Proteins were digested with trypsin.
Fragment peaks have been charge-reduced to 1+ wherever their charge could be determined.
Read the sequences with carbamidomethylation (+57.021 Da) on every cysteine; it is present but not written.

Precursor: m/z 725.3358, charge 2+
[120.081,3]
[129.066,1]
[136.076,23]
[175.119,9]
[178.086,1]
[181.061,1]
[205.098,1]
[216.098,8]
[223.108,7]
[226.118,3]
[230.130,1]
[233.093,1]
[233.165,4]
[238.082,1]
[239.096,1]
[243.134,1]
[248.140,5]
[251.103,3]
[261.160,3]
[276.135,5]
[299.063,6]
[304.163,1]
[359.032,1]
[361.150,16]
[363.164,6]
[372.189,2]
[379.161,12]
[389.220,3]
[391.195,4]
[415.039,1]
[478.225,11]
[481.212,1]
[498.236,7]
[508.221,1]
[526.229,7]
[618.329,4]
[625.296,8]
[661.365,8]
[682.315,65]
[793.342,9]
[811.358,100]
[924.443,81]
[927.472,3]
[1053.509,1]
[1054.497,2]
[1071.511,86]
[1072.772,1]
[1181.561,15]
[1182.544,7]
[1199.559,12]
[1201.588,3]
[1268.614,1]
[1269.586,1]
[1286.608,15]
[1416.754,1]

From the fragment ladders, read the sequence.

Neutral mass 1448.657 Da (precursor m/z 725.3358, 2+).

y-ion series, C-terminus onward, starting at 19.018 (water plus a proton):
y1 175.119: +156.101 = R
y2 304.163: +129.044 = E
y3 391.195: +87.032 = S
y4 478.225: +87.030 = S
y5 625.296: +147.071 = F
y6 682.315: +57.019 = G
y7 811.358: +129.043 = E
y8 924.443: +113.085 = L/I
y9 1071.511: +147.068 = F
y10 1199.559: +128.048 = Q
y11 1286.608: +87.049 = S
End of the y ladder to MH+: 163.06 = Y

b series from the N-terminal end, starting value H+ (1.007):
b2 251.103: +250.096 = tentatively S + Y, order unknown
b3 379.161: +128.058 = Q
b4 526.229: +147.068 = F

For the matched peptide, YSQFIEGFSSER, the calculated mass is 1448.657 Da. The masses do not tell L from I, so that choice is not read from the ladders.

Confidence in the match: 99%
Assigned peaks:
ion	m/z
imm(F)	120.081
imm(Y)	136.076
y1	175.119
internal-GF	205.098
internal-SQ	216.098
a2	223.108
b2-H2O	233.093
internal-FI-CO	233.165
internal-IE	243.134
internal-QF-CO	248.140
b2	251.103
internal-FI	261.160
internal-QF	276.135
y2	304.163
b3-H2O	361.150
internal-SQF	363.164
b3	379.161
internal-QFI	389.220
y3	391.195
y4	478.225
a4	498.236
b4-H2O	508.221
b4	526.229
y5	625.296
y6	682.315
y7-H2O	793.342
y7	811.358
y8	924.443
y9-H2O	1053.509
y9	1071.511
y10-H2O	1181.561
y10-NH3	1182.544
y10	1199.559
y11-NH3	1269.586
y11	1286.608